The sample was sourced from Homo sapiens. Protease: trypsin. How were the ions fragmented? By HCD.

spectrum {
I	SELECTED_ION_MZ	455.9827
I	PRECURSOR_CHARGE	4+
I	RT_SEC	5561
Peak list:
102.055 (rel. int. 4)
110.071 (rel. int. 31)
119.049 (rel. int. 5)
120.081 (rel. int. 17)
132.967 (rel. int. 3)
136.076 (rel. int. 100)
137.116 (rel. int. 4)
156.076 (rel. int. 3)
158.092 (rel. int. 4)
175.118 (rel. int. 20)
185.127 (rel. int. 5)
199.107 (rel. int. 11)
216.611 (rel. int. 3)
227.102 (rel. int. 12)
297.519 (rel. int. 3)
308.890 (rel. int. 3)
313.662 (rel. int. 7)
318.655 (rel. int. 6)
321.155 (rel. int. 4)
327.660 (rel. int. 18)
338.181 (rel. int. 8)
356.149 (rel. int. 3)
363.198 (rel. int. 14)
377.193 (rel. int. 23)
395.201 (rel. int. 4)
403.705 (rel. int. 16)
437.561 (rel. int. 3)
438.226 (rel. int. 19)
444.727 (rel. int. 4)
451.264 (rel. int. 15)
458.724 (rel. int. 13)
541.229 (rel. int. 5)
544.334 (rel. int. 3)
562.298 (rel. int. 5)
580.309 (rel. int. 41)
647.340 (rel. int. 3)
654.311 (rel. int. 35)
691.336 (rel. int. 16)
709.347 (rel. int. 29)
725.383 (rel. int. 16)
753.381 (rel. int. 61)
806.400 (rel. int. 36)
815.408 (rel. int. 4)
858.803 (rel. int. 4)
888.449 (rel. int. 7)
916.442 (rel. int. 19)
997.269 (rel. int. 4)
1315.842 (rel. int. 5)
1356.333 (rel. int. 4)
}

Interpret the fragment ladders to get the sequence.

The neutral mass of the precursor (m/z 455.9827, 4+) is 1819.902 Da.

The y ladder begins at 19.018 (water plus a proton) and is read from the C-terminus:
y1 175.118: +156.100 = R
y2 338.181: +163.063 = Y
y3 451.264: +113.083 = L/I
y4 580.309: +129.045 = E
y5 709.347: +129.038 = E
y6 806.400: +97.053 = P
From the last y ion to the whole peptide (MH+): 1014.51 = an unassigned stretch

b ions: N-terminus first, starting mass one proton (1.007):
b 541.229: +540.222 = an unassigned stretch
b 654.311: +113.082 = L/I
b 753.381: +99.070 = V
b 916.442: +163.061 = Y

Across the two ladders, b 916.442 to the complement of y 806.400: 99.07 = V

These singly charged ions give only part of the sequence: <540.222>LVYVPEELYR. I and L are not distinguished.

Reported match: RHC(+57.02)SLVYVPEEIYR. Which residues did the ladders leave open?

540.222 = RHC(+57.02)S (calculated 540.223)
Its calculated mass is 1819.904 Da, and the precursor gives 1819.902.

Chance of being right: 0.99
Marked peaks:
136.076 Imm-Y
753.381 b6+
580.309 y4+
806.400 y6+
654.311 b5+
110.071 Imm-H
709.347 y5+
377.193 b6++
175.118 y1+
916.442 b7+
327.660 b5++
725.383 a6+
691.336 y5-H2O+
403.705 y6++
451.264 y3+
458.724 b7++
227.102 int PE
199.107 int PE-CO
338.181 y2+
888.449 y7-NH3+
318.655 b5-H2O++
541.229 b4+
562.298 y4-H2O+
158.092 y1-NH3+
102.055 Imm-E
444.727 y7-NH3++
321.155 y2-NH3+